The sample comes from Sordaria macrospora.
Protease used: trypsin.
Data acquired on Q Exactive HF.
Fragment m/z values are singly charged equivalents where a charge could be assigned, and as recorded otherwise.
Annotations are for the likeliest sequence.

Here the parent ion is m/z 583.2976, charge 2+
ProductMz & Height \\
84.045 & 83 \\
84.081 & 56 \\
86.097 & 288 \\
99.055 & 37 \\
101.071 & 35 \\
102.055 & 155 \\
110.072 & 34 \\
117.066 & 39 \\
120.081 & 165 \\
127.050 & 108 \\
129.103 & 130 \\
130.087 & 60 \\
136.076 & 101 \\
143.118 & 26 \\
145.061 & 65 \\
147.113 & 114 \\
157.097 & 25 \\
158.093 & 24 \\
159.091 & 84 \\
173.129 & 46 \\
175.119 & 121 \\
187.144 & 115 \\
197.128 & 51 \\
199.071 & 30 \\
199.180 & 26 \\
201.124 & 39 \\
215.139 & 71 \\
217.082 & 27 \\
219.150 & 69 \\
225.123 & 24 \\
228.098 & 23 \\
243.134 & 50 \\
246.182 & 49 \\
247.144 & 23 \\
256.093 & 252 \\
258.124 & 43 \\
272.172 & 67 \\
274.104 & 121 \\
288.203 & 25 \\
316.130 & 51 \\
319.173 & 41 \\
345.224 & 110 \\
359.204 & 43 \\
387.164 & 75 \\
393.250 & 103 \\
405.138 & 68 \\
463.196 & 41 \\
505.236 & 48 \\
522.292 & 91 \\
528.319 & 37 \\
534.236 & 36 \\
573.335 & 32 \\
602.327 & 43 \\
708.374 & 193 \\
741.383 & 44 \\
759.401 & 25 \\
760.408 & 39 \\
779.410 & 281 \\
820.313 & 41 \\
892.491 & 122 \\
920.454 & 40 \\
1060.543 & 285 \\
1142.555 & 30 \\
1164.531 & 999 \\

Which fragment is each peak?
[(147.113, "y1 +K"), (246.182, "y2 +V"), (393.250, "y3 +F"), (522.292, "y4 +E"), (708.374, "y5 +W"), (779.410, "y6 +A"), (892.491, "y7 +L"), (145.061, "b2 +GS"), (274.104, "b3 +E"), (129.103, "y1-H2O"), (130.087, "y1-NH3"), (127.050, "b2-H2O"), (256.093, "b3-H2O"), (117.066, "a2"), (387.164, "internal AWE"), (463.196, "internal WEF"), (534.236, "internal AWEF"), (84.045, "immonium E-H2O"), (84.081, "immonium K-NH3"), (86.097, "immonium L/I"), (102.055, "immonium E"), (120.081, "immonium F"), (159.091, "immonium W")]

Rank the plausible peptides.
GSELAWEFVK (prob. 0.99)

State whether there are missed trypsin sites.
No missed sites.

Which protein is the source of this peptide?
Uracil permease (SMACR_08960, A0A8S8ZH12), residues 241 to 250.

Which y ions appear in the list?
y1, y2, y3, y4, y5, y6 and y7.

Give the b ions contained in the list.
b2 and b3.